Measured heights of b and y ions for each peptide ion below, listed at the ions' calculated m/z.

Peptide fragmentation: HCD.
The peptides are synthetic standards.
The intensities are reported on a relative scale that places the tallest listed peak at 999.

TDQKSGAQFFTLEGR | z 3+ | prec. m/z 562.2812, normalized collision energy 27
1212.601; 38 "y11" | 997.510; 10 "y8" | 963.453; 227 "b9" | 869.452; 362 "y7" | 816.385; 308 "b8" | 792.394; 64 "y14 2+" |
734.881; 110 "y13 2+" | 722.383; 662 "y6" | 688.326; 93 "b7" | 670.852; 72 "y12 2+" | 606.288; 31 "b11 2+" | 575.315; 999 "y5" |
560.267; 8 "b5" | 555.764; 31 "b10 2+" | 482.230; 107 "b9 2+" | 474.267; 383 "y4" | 473.235; 59 "b4" | 435.229; 14 "y7 2+" |
408.696; 150 "b8 2+" | 361.695; 63 "y6 2+" | 361.183; 217 "y3" | 345.140; 28 "b3" | 344.667; 13 "b7 2+" | 288.161; 42 "y5 2+" |
237.637; 11 "y4 2+" | 232.140; 150 "y2" | 217.082; 167 "b2" | 175.119; 12 "y1"

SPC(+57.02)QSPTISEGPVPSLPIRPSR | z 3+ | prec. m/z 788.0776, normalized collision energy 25
1340.615; 24 "b13" | 1089.570; 215 "y20 2+" | 1087.472; 24 "b10" | 1009.555; 229 "y19 2+" | 945.526; 566 "y18 2+" | 902.010; 999 "y17 2+" |
871.398; 40 "b8" | 802.960; 53 "y15 2+" | 746.418; 320 "y14 2+" | 725.442; 15 "y6" | 702.902; 53 "y13 2+" | 657.266; 11 "b6" |
638.380; 228 "y12 2+" | 609.870; 38 "y11 2+" | 560.213; 277 "b5" | 511.809; 258 "y9 2+" | 473.181; 222 "b4" | 463.283; 8 "y8 2+" |
363.224; 63 "y6 2+" | 359.204; 26 "y3" | 345.123; 93 "b3" | 258.156; 6 "y4 2+" | 185.092; 118 "b2" | 175.119; 18 "y1"

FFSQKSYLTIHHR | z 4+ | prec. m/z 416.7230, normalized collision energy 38
1026.548; 208 "y8" | 939.516; 125 "y7" | 776.453; 358 "y6" | 663.369; 693 "y5" | 562.321; 323 "y4" | 513.778; 84 "y8 2+" |
449.237; 791 "y3" | 388.730; 47 "y6 2+" | 332.188; 103 "y5 2+" | 312.178; 552 "y2" | 295.144; 188 "b2" | 281.664; 45 "y4 2+" |
225.122; 335 "y3 2+" | 175.119; 999 "y1"

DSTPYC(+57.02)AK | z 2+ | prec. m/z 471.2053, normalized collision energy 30
739.344; 116 "y6" | 638.297; 999 "y5" | 541.244; 168 "y4" | 378.181; 235 "y3" | 370.176; 35 "y6 2+" | 319.652; 480 "y5 2+" |
203.066; 37 "b2" | 147.113; 158 "y1"

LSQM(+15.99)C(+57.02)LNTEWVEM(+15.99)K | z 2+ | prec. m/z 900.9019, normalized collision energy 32
1472.622; 141 "y11" | 1325.586; 364 "y10" | 1279.545; 23 "b10" | 1165.556; 309 "y9" | 1093.465; 46 "b9" | 1052.472; 656 "y8" |
964.423; 20 "b8" | 938.429; 396 "y7" | 863.375; 51 "b7" | 837.381; 326 "y6" | 800.844; 18 "y12 2+" | 749.332; 74 "b6" |
736.815; 59 "y11 2+" | 708.339; 792 "y5" | 636.248; 170 "b5" | 522.259; 716 "y4" | 476.217; 260 "b4" | 423.191; 850 "y3" |
329.182; 308 "b3" | 294.148; 999 "y2" | 201.123; 105 "b2" | 147.113; 214 "y1"

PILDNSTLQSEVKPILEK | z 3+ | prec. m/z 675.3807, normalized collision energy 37
1170.673; 140 "y10" | 1042.614; 304 "y9" | 955.582; 102 "y8" | 826.540; 147 "y7" | 741.378; 63 "b7" | 727.471; 250 "y6" |
640.330; 109 "b6" | 599.376; 999 "y5" | 502.324; 45 "y4" | 439.255; 214 "b4" | 389.239; 274 "y3" | 324.228; 272 "b3" |
276.155; 174 "y2" | 211.144; 857 "b2" | 147.113; 426 "y1"

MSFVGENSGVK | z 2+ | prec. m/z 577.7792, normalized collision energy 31
1023.511; 252 "y10" | 936.479; 263 "y9" | 789.410; 446 "y8" | 690.342; 999 "y7" | 633.320; 66 "y6" | 504.278; 76 "y5" |
468.743; 13 "y9 2+" | 465.217; 14 "b4" | 395.209; 18 "y8 2+" | 390.235; 46 "y4" | 366.148; 143 "b3" | 303.203; 31 "y3" |
246.181; 14 "y2" | 219.080; 168 "b2" | 147.113; 28 "y1"

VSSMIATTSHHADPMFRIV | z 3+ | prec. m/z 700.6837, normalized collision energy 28
1085.556; 131 "y9" | 1000.988; 316 "y18 2+" | 991.982; 52 "b18 2+" | 957.472; 366 "y17 2+" | 948.497; 180 "y8" | 935.440; 51 "b17 2+" |
913.956; 187 "y16 2+" | 877.460; 99 "y7" | 848.435; 531 "y15 2+" | 791.893; 999 "y14 2+" | 762.433; 714 "y6" | 756.375; 433 "y13 2+" |
705.851; 117 "y12 2+" | 669.809; 59 "b13 2+" | 655.327; 161 "y11 2+" | 611.811; 78 "y10 2+" | 543.282; 102 "y9 2+" | 518.264; 50 "b5" |
405.180; 90 "b4" | 381.720; 44 "y6 2+" | 274.140; 86 "b3" | 187.108; 246 "b2" | 118.086; 35 "y1"

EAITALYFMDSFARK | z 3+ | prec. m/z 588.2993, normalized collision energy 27
1164.551; 75 "y9" | 1001.487; 144 "y8" | 854.419; 138 "y7" | 817.424; 30 "y14 2+" | 781.905; 205 "y13 2+" | 725.363; 999 "y12 2+" |
723.378; 110 "y6" | 674.840; 627 "y11 2+" | 639.321; 472 "y10 2+" | 608.352; 100 "y5" | 582.779; 340 "y9 2+" | 521.319; 24 "y4" |
501.247; 99 "y8 2+" | 427.713; 31 "y7 2+" | 374.251; 20 "y3" | 362.193; 10 "y6 2+" | 314.171; 16 "b3" | 304.679; 8 "y5 2+" |
201.087; 121 "b2" | 147.113; 10 "y1"

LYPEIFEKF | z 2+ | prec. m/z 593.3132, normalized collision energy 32
1072.535; 33 "y8" | 909.472; 976 "y7" | 892.445; 15 "b7" | 812.419; 193 "y6" | 763.403; 15 "b6" | 683.376; 345 "y5" |
570.292; 260 "y4" | 536.771; 33 "y8 2+" | 455.239; 999 "y7 2+" | 423.224; 145 "y3" | 294.181; 249 "y2" | 277.155; 206 "b2" |
166.086; 193 "y1"

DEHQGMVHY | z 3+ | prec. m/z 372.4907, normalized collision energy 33
734.329; 19 "y6" | 698.256; 19 "b6" | 606.270; 74 "y5" | 567.216; 113 "b5" | 549.249; 79 "y4" | 510.194; 30 "b4" |
436.198; 45 "y7 2+" | 418.208; 466 "y3" | 399.166; 41 "b7 2+" | 382.136; 102 "b3" | 319.140; 999 "y2" | 209.608; 14 "y3 2+" |
182.081; 239 "y1"